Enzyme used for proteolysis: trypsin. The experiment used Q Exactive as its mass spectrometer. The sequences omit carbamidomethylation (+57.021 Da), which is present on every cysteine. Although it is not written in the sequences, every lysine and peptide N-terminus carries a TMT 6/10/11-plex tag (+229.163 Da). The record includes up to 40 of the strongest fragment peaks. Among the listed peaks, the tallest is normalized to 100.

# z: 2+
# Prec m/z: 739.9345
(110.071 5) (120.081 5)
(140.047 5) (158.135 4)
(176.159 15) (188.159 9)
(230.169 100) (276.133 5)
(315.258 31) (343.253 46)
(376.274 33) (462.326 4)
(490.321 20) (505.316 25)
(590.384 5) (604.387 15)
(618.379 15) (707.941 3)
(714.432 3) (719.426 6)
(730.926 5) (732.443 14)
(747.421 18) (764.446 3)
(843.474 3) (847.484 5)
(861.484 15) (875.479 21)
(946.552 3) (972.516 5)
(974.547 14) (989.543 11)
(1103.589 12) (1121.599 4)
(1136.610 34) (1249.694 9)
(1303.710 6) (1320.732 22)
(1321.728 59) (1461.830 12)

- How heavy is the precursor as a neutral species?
  Neutral mass = 2 × (m/z − 1.00728) = 1477.854 Da.

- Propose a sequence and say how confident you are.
    IFQEQVEK | 99%

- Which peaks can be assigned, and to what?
  imm(F) at 120.081, tag ion at 230.169, internal-FQ at 276.133, a1 at 315.258, b1 at 343.253, y1 at 376.274, a2 at 462.326, b2 at 490.321, y2 at 505.316, a3 at 590.384, y3 at 604.387, b3 at 618.379, y4-18 at 714.432, a4 at 719.426, prec-18^2 at 730.926, y4 at 732.443, b4 at 747.421, y5-18 at 843.474, a5 at 847.484, y5 at 861.484, b5 at 875.479, a6 at 946.552, y6-17 at 972.516, b6 at 974.547, y6 at 989.543, b7 at 1103.589, y7 at 1136.610

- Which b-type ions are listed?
  b1, b2, b3, b4, b5, b6 and b7.